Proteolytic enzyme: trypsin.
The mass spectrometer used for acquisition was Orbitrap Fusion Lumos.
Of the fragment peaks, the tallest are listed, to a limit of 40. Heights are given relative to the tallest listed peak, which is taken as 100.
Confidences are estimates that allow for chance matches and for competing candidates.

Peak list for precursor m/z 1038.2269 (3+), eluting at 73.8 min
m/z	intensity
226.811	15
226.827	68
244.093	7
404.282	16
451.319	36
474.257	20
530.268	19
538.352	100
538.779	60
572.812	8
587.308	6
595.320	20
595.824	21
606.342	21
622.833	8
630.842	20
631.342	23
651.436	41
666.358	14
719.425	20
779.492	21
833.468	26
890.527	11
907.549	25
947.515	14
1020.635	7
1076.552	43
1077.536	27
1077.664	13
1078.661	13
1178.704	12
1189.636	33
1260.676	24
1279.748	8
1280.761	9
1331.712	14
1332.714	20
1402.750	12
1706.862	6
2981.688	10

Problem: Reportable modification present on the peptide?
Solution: Yes, it carries a TMTpro tag on the N-terminus and a TMTpro tag on K24.

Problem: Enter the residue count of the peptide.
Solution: Its length is 24 residues.

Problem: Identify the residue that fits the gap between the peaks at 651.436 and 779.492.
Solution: Gap: 128.056 | Match: glutamine (Q) | Residue mass: 128.059

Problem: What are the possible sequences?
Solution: (+304.21)-VSDLNNEIAAASSEQTTGIQQISK(+304.21) - very strong

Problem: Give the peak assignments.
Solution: 451.319: y1 | 538.352: y2 | 651.436: y3 | 779.492: y4 | 907.549: y5 | 1020.635: y6 | 1077.664: y7 | 1178.704: y8 | 1279.748: y9 | 404.282: b1 | 606.342: b3 | 719.425: b4 | 833.468: b5 | 947.515: b6 | 1076.552: b7 | 1189.636: b8 | 1260.676: b9 | 1331.712: b10 | 1402.750: b11 | 890.527: y5-NH3 | 244.093: internal-NE | 1078.661: y7+i | 1280.761: y9+i | 1332.714: b10+i

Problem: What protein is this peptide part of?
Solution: Chemotaxis protein (B9G79_11460, A0A1Z3N9I8), residues 415 to 438; number of other genes with the same peptide: 2.